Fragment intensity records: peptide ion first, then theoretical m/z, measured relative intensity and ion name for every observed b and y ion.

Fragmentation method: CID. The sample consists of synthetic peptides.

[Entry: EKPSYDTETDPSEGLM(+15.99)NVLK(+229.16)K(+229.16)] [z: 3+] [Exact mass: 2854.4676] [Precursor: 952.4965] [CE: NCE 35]
m/z          INTENSITY    ion
======================================
845.502      100          y11++
1166.485     89           b10
846.618      30           y3
821.368      23           b7
903.016      13           y12++
376.276      12           y1
1350.570     11           b12
733.534      10           y2
1059.729     8            y5
1240.607     8            b20++
1018.061     7            y14++
473.347      6            y4++
688.939      6            y8++
530.368      5            y5++
740.310      4            b13++
898.880      4            b16++
1051.458     4            b9
1319.849     4            y7
1479.612     4            b13
603.886      3            y6++
753.460      3            y9++
1207.630     3            y17++
1251.146     3            y18++
360.664      2            b6++
475.709      2            b8++
632.272      2            b11++
660.428      2            y7++
675.788      2            b12++
768.820      2            b14++
796.976      2            y10++
825.362      2            b15++
1005.436     2            b18++
1061.978     2            b19++
1068.585     2            y15++
1126.098     2            y16++
1206.764     2            y6
1376.870     2            y8
1536.634     2            b14
1689.997     2            y11
367.270      1            y2++
423.812      1            y3++
605.293      1            b5
945.686      1            y4
1263.538     1            b11
1649.718     1            b15

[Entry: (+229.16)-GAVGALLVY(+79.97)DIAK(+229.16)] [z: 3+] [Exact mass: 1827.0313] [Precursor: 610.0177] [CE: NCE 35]
m/z          INTENSITY    ion
======================================
376.276      100          y1
447.313      94           y2
811.524      22           b7
698.440      19           b6
560.397      16           y3
1268.649     16           b10
565.807      14           y7++
585.356      14           b5
918.453      12           y5
509.265      11           y6++
675.424      9            y4
910.592      8            b8
280.702      6            y3++
457.297      3            b3
514.319      3            b4
1017.522     3            y6
358.229      2            b2
657.867      2            y9++
735.912      2            y11++

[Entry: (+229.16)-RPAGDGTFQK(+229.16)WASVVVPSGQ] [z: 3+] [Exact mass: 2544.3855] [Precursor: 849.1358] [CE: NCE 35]
m/z          INTENSITY    ion
======================================
1079.612     100          b16++
1030.078     44           b15++
1080.568     19           y19++
363.708      16           b5++
388.183      14           y4
980.544      13           b14++
726.410      12           b5
1031.547     10           b8
831.464      8            y13++
1029.536     6            y10
1200.165     6            b19++
757.930      5            y12++
758.935      4            b10++
887.494      4            b12++
931.010      4            b13++
487.251      3            y5
1171.655     3            b18++
1819.990     3            y15
586.320      2            y6
783.431      2            b6
968.012      2            y16++
996.523      2            y17++
386.271      1            b1
611.383      1            b4
685.388      1            y7
693.901      1            y11++
772.420      1            y8
910.499      1            y15++
1159.606     1            b9

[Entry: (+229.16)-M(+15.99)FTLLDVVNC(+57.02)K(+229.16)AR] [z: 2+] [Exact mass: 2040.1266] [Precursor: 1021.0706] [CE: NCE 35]
m/z          INTENSITY    ion
======================================
1075.624     100          y7
966.517      61           b6
1190.651     28           y8
877.488      21           y5
976.556      21           y6
1303.735     17           y9
1664.936     13           y12
763.445      12           y4
1416.819     12           y10
832.971      11           y12++
1517.867     11           y11
738.406      10           b4
851.490      9            b5
538.316      8            y7++
1867.022     7            b12
1065.585     6            b7
1164.654     6            b8
625.322      5            b3
934.015      5            b12++
1278.697     5            b9
377.206      4            b1
603.414      4            y3
759.437      4            y11++
524.274      3            b2
708.913      2            y10++
898.496      2            b11++
652.371      1            y9++

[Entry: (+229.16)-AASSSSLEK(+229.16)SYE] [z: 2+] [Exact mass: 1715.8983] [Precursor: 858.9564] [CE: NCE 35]
m/z          INTENSITY    ion
======================================
703.898      100          b10++
755.414      96           y4
660.382      92           b9++
962.499      81           b8
785.430      78           b11++
1345.668     47           y10
1416.706     42           y11
884.456      34           y5
1171.604     34           y8
372.244      32           b2
720.373      32           b6
1084.572     32           y7
1258.636     30           y9
301.207      29           b1
459.276      26           b3
833.457      26           b7
997.540      26           y6
633.341      23           b5
546.308      21           b4
629.822      9            y9++
708.856      4            y11++
673.338      3            y10++
542.790      2            y7++
499.274      1            y6++
1319.757     1            b9
1406.789     1            b10

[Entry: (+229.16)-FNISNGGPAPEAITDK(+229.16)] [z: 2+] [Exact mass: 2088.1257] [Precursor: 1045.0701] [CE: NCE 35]
m/z          INTENSITY    ion
======================================
1002.567     100          y7
376.276      95           y1
1284.700     61           y11
491.303      60           y2
1087.573     59           b9
919.484      53           b7
776.472      47           y5
691.398      45           b4
805.441      45           b5
1713.865     44           b15
1170.657     41           y9
1313.669     41           b11
592.350      36           y3
604.366      28           b3
1398.743     28           y12
1485.775     27           y13
862.462      25           b6
1598.859     25           y14
377.239      23           b1
705.434      23           y4
1227.678     23           y10
1497.790     21           b13
1384.706     20           b12
1712.902     15           y15
1073.604     13           y8
585.832      11           y9++
614.343      8            y10++
1016.536     8            b8
799.933      4            y14++
905.514      1            y6
1184.626     1            b10

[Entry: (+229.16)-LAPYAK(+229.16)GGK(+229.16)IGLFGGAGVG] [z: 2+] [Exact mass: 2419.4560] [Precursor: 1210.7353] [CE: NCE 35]
m/z          INTENSITY    ion
======================================
1095.174     100          b16++
1173.219     99           b18++
1123.685     98           b17++
1004.093     73           y17++
1002.634     58           b13++
1039.612     55           y18++
1059.656     51           b15++
1159.724     50           b7
1031.145     45           b14++
1102.703     36           b6
872.558      31           b11++
929.100      29           b12++
844.047      22           b10++
1318.768     22           y13
414.291      19           b2
787.505      18           b9++
674.407      13           b4
1574.003     12           b9
745.445      11           b5
1687.087     10           b10
1747.063     10           y15
838.517      9            y14++
874.035      9            y15++
1261.747     9            y12
1676.026     9            y14
955.567      6            y16++
847.467      5            y10
343.254      4            b1
511.344      4            b3
677.362      4            y8
1857.193     4            b12
564.278      2            y7
631.377      2            y12++
734.383      2            y9
1216.745     2            b8
1744.109     2            b11
1910.126     2            y16
602.866      1            y11++